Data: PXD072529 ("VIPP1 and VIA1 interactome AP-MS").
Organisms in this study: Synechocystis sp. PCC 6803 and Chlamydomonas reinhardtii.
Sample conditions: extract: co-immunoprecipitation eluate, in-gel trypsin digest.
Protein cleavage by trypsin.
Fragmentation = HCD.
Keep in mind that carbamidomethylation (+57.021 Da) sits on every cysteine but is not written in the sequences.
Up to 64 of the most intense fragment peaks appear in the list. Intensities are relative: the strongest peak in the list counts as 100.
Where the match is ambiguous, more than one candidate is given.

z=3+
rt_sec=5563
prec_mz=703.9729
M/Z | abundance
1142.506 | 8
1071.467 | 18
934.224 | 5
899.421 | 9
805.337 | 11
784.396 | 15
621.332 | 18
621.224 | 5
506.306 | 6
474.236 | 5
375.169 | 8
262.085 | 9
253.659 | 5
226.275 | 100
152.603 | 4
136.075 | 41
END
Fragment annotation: y4 at 506.306, y4(2+) at 253.659, y5 +D at 621.332, y6 +Y at 784.396, y7 +D at 899.421, y9 +GD at 1071.467, y10 +A at 1142.506, b2 +NM(+15.99) at 262.085, b3 +L at 375.169, b4 +V at 474.236, b7 +ESD at 805.337, imm(Y) at 136.075
Best hit: NM(+15.99)LVESDYAGDDYDLFAR [very strong, 99%]
Modifications: oxidation on M2
Monoisotopic mass: 2108.8997 Da
Share of listed intensity explained: 57%
Bonds covered: 10 of 17
Source protein: Large ribosomal subunit protein uL4 C-terminal domain-containing protein (CHLRE_09g397697v5, A8J0I0)
Location: 382-399
Order not fixed by the main ion series: N1-M2, E5-D7, G10-D11, L15-R18